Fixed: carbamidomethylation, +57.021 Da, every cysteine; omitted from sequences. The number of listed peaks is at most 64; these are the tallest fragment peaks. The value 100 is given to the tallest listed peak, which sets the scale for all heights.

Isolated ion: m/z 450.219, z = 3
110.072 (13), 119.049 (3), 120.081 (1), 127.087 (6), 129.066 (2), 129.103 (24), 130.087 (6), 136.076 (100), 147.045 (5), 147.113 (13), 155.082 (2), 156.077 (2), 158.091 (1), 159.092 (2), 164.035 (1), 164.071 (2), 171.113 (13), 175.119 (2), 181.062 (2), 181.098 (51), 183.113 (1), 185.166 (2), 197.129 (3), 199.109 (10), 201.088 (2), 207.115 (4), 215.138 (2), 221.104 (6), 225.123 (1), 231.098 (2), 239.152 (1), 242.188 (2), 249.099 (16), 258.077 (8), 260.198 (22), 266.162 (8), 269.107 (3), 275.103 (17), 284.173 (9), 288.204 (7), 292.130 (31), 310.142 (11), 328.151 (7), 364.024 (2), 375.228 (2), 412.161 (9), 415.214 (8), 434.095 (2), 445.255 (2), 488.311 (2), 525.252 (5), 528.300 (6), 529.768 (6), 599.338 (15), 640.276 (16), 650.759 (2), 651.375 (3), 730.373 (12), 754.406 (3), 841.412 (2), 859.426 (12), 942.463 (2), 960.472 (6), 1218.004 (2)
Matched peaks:
- y_1, 147.113
- y_2, 284.173
- y_3, 415.214
- y_4, 528.300
- y_5, 599.338
- y_6, 730.373
- y_7, 859.426
- y_8, 960.472
- b_2, 292.130
- y_1-H2O, 129.103
- y_1-NH3, 130.087
- y_2-H2O, 266.162
- y_7-H2O, 841.412
- y_8-H2O, 942.463
- b_2-NH3, 275.103
- int(PT-CO), 171.113
- int(PT-H2O), 181.098
- int(PT), 199.109
- int(TE), 231.098
- int(MH), 269.107
- int(PTE-H2O), 310.142
- int(PTE), 328.151
- imm(H), 110.072
- imm(Y), 136.076
Interpretation: YQPTEMALMHK 0.99
Chemical formula: C59H93N15O17S2 | Calculated monoisotopic mass: 1347.6315 Da | Bond coverage: 9 of 10 | Organism: Homo sapiens | Observed mass: 1347.635 Da | Stretches of unproven order: Y1-Q2

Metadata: Organism: Homo sapiens. Fragmentation was done with HCD.